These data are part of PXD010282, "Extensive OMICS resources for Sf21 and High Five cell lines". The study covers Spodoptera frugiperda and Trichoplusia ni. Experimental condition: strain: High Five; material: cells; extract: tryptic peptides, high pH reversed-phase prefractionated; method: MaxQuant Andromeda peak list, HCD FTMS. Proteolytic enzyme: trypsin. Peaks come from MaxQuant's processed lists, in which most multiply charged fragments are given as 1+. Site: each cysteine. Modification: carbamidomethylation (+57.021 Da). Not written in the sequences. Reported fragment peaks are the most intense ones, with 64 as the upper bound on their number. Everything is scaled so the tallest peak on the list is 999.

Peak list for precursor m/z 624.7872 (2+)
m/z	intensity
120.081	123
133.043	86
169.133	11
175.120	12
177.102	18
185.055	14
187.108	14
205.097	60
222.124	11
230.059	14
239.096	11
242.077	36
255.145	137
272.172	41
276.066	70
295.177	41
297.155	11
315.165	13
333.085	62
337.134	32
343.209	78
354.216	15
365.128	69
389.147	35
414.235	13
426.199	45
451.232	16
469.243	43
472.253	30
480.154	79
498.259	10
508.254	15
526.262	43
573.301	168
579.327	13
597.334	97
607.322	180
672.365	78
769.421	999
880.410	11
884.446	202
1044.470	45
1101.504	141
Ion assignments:
ion	m/z
y1 +R	175.120
y2 +P	272.172
y3 +A	343.209
y4 +E	472.253
y5 +T	573.301
y6 +V	672.365
y7 +P	769.421
y8 +D	884.446
y9 +C	1044.470
y10 +G	1101.504
b2 +FG	205.097
b3 +C	365.128
b4 +D	480.154
y2-NH3	255.145
a2	177.102
a3	337.134
internal CD	276.066
internal GCD	333.085
internal PVTEA	498.259
Imm-F	120.081
Imm-C(cam)	133.043
Putative peptide: FGCDPVTEAPR - 99%
Theoretical neutral mass: 1247.5605 Da
Precursor error: -0.5 ppm
Intensity explained: 78%
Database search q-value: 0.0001
Neutral mass: 1247.560 Da